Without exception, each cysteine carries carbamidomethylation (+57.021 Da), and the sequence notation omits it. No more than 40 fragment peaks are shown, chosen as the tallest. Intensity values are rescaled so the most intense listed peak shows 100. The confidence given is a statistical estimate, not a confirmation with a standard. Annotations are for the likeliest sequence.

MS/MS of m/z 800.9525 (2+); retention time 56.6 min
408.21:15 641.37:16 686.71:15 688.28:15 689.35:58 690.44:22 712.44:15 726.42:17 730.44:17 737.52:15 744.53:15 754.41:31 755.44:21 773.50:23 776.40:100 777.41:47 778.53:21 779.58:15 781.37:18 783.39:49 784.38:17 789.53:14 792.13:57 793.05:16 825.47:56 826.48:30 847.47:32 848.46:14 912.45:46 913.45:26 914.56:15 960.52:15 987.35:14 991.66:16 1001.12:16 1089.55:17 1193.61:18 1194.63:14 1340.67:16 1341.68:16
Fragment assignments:
| m/z | ion |
|---|---|
| 408.21 | y3 |
| 689.35 | y6 |
| 776.40 | y7 |
| 847.47 | y8 |
| 960.52 | y9 |
| 1089.55 | y10 |
| 641.37 | b6 |
| 754.41 | b7 |
| 825.47 | b8 |
| 912.45 | b9 |
| 1193.61 | b12 |
| 1340.67 | b13 |
| 726.42 | a7 |
| 792.13 | parent-18^2+ |
| 690.44 | y6 isotope |
| 777.41 | y7 isotope |
| 826.48 | b8 isotope |
| 848.46 | y8 isotope |
| 913.45 | b9 isotope |
| 1194.63 | b12 isotope |
| 1341.68 | b13 isotope |
Best candidate: DLAVLELASPLAFNK (99%)
Monoisotopic mass: 1599.8872 Da
Intensity explained: 66%
Bonds covered: 7 of 14
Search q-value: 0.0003
Measured neutral mass: 1599.890 Da
Order not shown by the fragments: D1-L5, P10-A12, N14-K15

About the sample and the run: Recorded for this sample: run type: standard; material: synthetic tryptic peptide pool. Fragment spectra were generated by CID and measured on Orbitrap Fusion ETD. MS2 resolution: low (0.5 m/z tolerance). Material: synthetic peptides.